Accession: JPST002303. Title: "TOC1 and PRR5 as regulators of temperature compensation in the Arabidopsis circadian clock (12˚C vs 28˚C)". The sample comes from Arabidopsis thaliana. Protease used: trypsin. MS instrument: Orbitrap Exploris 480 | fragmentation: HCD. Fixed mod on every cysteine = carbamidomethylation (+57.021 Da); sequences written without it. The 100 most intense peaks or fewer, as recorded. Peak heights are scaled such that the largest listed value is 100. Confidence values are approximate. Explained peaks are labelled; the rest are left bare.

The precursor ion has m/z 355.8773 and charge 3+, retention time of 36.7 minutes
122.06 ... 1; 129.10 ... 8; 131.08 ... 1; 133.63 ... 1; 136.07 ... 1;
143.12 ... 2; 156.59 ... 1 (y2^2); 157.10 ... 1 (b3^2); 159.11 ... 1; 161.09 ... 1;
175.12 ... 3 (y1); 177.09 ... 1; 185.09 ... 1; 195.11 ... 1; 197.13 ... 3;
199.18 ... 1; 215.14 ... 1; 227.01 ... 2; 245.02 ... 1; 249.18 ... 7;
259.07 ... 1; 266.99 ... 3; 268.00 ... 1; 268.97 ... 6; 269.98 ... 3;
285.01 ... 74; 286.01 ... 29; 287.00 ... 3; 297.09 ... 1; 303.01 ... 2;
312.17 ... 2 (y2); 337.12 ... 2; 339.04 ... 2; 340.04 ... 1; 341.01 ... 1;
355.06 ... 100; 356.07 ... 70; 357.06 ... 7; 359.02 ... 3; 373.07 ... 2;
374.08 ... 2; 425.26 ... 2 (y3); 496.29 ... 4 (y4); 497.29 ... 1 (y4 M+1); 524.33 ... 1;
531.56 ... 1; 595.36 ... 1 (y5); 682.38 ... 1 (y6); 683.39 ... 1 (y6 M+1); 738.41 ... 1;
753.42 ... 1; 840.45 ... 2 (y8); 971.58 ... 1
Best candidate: KPSASVALHR
Probability correct: 0.90
PTMs: none
Chemical formula: C46H80N16O13
Calculated mass: 1064.6091 Da
Mass error: +0.9 ppm
Cleavages seen: 8 of 9
Measured neutral mass: 1064.610 Da
Order not fixed by the main ion series: K1-P2